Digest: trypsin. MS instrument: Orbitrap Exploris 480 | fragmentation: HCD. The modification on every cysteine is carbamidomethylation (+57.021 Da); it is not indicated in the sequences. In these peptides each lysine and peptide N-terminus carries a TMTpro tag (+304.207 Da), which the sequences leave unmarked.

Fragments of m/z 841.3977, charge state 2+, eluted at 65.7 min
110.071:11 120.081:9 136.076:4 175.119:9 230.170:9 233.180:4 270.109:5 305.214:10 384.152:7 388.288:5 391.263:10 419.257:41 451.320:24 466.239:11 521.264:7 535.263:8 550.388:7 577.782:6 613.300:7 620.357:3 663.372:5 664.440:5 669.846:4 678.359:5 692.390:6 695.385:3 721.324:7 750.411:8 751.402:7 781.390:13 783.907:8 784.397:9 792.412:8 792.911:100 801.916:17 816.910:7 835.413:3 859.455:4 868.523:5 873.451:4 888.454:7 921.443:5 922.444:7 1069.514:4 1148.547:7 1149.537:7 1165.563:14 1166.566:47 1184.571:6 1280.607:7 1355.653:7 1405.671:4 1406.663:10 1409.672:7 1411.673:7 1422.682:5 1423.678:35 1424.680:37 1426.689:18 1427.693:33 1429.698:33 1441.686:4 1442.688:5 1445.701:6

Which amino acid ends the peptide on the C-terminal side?
Arginine (R)

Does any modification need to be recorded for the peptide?
Yes, namely phosphorylation on S8.

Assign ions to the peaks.
  120.081 F immonium
  175.119 y1
  305.214 intact tag
  391.263 a1
  419.257 b1
  466.239 y4
  535.263 y5-H3PO4
  663.372 b3
  721.324 y7-H3PO4
  750.411 b4
  792.412 precursor-H3PO4++
  921.443 y9-H3PO4
  1165.563 y11-H3PO4

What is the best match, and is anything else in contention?
  NPFSLGES(ph)FGSR - fairly confident

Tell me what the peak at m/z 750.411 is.
It is b4 at m/z 750.411: the first 4 residues (NPFS), charge 1+.

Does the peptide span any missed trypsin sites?
No, none.

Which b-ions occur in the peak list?
b1, b3 and b4.

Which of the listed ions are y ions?
y1 and y4.